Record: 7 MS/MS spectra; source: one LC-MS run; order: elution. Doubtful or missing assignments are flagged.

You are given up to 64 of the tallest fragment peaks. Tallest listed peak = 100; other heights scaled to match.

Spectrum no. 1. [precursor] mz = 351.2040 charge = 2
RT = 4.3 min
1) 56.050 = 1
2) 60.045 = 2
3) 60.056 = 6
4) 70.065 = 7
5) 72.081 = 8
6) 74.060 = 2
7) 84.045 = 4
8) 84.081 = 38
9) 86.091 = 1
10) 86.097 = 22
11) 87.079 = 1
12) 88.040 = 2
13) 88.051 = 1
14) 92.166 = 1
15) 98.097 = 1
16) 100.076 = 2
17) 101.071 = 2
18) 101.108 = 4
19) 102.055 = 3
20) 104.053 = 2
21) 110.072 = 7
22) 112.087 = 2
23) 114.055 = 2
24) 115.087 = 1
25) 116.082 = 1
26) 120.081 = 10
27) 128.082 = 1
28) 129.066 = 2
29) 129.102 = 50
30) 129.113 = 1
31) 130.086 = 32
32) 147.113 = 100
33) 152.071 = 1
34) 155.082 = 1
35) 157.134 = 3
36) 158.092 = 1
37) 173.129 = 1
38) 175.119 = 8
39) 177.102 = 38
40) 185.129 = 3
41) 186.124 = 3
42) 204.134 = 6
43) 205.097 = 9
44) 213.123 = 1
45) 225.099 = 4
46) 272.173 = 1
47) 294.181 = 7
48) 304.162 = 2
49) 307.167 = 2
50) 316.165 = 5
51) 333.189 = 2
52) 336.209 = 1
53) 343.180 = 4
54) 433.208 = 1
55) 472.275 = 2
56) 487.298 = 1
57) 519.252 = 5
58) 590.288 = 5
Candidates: unknown

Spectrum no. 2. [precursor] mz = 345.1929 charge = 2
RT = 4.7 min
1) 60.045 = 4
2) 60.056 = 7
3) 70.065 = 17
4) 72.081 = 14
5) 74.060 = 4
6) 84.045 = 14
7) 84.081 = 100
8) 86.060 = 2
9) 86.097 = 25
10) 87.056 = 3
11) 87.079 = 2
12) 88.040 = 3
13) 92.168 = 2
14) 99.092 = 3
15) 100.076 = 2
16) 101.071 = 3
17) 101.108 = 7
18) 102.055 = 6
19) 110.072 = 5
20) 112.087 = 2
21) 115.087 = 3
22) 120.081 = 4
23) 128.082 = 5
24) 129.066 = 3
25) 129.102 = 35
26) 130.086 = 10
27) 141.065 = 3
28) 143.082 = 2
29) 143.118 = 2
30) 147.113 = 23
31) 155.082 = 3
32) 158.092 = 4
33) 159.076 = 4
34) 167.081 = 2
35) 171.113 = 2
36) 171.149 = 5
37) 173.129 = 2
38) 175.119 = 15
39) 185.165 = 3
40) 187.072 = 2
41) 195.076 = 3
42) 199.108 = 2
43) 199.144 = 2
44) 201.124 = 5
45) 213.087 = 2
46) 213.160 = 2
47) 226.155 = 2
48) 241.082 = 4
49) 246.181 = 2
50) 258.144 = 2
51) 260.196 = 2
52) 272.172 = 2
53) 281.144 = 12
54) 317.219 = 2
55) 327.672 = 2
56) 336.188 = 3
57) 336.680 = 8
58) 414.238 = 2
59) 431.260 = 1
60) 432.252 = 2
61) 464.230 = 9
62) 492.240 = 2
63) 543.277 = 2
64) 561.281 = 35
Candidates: unidentified

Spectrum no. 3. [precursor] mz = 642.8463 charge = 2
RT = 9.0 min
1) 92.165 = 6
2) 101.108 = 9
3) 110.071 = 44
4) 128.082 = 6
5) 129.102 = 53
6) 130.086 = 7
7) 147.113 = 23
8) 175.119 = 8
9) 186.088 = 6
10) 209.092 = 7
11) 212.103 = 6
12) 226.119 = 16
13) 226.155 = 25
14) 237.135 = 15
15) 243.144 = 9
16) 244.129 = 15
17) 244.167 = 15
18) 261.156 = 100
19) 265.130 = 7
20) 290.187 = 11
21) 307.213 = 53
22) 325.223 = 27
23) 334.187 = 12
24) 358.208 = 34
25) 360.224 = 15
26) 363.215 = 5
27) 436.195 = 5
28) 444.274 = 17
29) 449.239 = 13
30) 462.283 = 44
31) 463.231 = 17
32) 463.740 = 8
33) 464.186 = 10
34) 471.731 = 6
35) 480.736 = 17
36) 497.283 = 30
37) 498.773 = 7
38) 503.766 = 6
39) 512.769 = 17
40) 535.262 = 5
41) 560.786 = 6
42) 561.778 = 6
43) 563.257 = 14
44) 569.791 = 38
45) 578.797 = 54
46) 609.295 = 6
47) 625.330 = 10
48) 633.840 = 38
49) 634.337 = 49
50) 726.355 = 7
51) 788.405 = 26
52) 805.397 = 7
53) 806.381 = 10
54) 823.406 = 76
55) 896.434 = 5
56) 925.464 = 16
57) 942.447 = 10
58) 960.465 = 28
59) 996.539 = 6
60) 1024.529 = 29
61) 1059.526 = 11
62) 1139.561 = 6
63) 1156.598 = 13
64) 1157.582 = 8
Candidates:
1. KPVHPNDHVNK: 99%
Matched intensity: 83%
Cleavages seen: 9 of 10
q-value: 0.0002
Protein: Fumarate hydratase, mitochondrial (Fh, P97807)
Fragment matches: y(2) (261.156); y(7) (823.406); y(10)^2 (578.797); y(1)-H2O (129.102); b(3)-H2O (307.213); precursor-NH3^2 (634.337); imm. H (110.071); b(4) (462.283); b(10)^2 (569.791); precursor-H2O^2 (633.840); y(4) (497.283); b(9) (1024.529); y(8) (960.465); b(3) (325.223); b(7) (788.405); b(2) (226.155); y(1) (147.113); b(9)^2 (512.769); y(8)^2 (480.736); b(8)^2 (463.231); b(4)-H2O (444.274); b(8) (925.464); y(2)-NH3 (244.129); int VH (237.135); y(3) (360.224); int PNDHV (563.257); int PVH (334.187); y(9) (1059.526); int HPND (464.186); y(8)-H2O (942.447); y(7)-NH3 (806.381); y(2)-H2O (243.144); a(1) (101.108); y(7)-H2O (805.397); y(1)-NH3 (130.086); y(6) (726.355); b(10)-H2O^2 (560.786); a(9) (996.539); int PN (212.103); b(9)-H2O^2 (503.766); y(8)-H2O^2 (471.731); y(10)-NH3 (1139.561)

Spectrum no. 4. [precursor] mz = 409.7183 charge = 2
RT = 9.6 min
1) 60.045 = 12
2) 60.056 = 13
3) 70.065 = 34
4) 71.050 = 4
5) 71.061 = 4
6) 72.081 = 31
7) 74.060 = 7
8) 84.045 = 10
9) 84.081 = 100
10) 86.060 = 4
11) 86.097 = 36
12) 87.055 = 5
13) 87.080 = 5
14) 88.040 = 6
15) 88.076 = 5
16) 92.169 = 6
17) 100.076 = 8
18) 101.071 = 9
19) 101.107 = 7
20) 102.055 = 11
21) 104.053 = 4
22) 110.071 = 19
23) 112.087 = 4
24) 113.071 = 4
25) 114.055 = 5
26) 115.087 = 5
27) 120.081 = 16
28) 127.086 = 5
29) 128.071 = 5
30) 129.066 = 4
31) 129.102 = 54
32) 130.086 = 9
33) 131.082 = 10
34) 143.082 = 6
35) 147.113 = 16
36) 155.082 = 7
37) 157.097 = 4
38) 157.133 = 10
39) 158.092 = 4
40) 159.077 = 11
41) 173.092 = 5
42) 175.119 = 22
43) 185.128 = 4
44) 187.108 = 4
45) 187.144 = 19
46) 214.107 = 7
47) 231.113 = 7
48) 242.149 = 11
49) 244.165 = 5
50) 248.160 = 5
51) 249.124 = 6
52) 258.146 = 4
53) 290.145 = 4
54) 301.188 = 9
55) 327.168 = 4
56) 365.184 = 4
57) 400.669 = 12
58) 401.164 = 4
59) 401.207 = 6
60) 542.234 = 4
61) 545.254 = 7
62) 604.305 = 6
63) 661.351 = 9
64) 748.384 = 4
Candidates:
1. KEDLEGK: 40%
2. anything else: 60%
Fragment matches: imm. K-NH3 (84.081); y(1)-H2O (129.102); imm. L/I (86.097); y(1) (147.113); imm. E (102.055); imm. E-H2O (84.045); y(1)-NH3 (130.086); a(1) (101.107); precursor-NH3^2 (401.207); imm. D (88.040); y(2)-NH3 (187.108); b(2) (258.146)

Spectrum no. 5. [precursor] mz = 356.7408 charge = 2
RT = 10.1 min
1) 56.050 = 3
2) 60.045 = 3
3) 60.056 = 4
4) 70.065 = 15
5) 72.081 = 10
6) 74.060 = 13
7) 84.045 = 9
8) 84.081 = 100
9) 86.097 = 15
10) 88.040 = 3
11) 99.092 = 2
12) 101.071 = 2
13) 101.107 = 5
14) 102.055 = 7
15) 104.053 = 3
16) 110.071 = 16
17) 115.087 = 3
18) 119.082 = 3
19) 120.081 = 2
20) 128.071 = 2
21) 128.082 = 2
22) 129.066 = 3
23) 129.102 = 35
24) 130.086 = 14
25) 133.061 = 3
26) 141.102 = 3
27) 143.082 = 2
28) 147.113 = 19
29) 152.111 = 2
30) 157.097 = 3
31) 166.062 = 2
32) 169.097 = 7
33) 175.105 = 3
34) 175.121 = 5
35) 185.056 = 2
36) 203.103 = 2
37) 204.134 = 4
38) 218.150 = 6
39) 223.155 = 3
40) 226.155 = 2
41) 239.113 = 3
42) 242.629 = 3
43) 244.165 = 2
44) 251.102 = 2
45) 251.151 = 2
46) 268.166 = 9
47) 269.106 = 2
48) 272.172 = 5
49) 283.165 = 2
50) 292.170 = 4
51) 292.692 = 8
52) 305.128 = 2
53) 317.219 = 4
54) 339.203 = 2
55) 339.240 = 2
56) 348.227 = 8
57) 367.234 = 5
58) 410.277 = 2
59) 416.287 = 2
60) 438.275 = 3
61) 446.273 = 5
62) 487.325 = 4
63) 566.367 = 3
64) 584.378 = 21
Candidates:
1. KPAVVAK: 99%
Matched intensity: 61%
Cleavages seen: 6 of 6
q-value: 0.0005
Fragment matches: imm. K-NH3 (84.081); y(1)-H2O (129.102); y(6) (584.378); y(1) (147.113); imm. P (70.065); y(1)-NH3 (130.086); imm. V (72.081); int PAV (268.166); y(6)^2 (292.692); precursor-NH3^2 (348.227); y(2) (218.150); a(1) (101.107); int PAVV (367.234); y(3) (317.219); y(5) (487.325); b(6) (566.367); y(5)^2 (244.165); b(2) (226.155); y(4) (416.287)

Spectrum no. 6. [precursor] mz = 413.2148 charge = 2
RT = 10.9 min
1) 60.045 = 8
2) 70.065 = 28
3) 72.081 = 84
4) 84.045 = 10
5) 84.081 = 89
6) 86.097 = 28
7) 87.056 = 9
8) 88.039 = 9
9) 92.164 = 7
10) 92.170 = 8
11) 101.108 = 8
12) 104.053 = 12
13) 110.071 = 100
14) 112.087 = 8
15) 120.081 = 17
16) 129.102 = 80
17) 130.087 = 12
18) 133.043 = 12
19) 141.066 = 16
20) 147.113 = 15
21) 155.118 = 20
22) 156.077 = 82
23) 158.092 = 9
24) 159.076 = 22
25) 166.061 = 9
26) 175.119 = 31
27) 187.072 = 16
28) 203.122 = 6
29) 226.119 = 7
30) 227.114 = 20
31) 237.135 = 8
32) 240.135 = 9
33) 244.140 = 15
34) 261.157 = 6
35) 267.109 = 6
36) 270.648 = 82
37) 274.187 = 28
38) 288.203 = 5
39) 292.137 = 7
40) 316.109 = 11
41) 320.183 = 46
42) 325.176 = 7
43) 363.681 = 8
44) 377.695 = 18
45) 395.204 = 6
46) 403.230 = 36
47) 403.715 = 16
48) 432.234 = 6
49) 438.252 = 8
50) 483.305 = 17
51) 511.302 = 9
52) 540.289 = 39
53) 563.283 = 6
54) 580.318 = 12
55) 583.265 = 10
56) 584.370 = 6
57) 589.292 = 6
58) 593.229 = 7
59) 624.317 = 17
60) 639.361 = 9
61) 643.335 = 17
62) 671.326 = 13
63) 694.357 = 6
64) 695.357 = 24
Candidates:
1. VHEGDLR: 90%
Matched intensity: 26%
Cleavages seen: 5 of 6
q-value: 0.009
Fragment matches: imm. H (110.071); imm. V (72.081); y(3) (403.230); y(1) (175.119); imm. L/I (86.097); imm. E-H2O (84.045); y(1)-NH3 (158.092); imm. D (88.039); b(2) (237.135); y(6)^2 (363.681); imm. R-NH3 (112.087); y(5) (589.292); y(2) (288.203)

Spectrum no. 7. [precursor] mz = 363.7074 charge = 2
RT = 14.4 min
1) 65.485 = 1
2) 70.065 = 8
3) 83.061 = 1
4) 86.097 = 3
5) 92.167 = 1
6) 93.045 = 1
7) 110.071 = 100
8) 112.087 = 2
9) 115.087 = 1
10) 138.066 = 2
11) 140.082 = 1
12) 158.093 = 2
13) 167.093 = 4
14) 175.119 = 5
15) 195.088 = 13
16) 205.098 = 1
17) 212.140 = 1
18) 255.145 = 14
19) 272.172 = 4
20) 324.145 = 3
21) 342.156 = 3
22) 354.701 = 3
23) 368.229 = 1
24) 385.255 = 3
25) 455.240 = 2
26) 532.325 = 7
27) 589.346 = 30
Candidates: no peptide assigned

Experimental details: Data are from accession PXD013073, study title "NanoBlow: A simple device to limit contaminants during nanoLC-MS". The sample analysed here came from Mus musculus. Whole mouse brain lysed in SDC, reduced/alkylated, trypsin digested, HLB-SPE cleanup; Easy-nLC 1000 with 7 cm C18-AQ column, 12 or 120 min gradients, Q Exactive positive mode, top-15 DDA HCD. The sample: material: brain tryptic digest; dose: 500 ng peptide injected. Protease used: trypsin. Spectra were acquired by HCD fragmentation; the instrument was Q Exactive.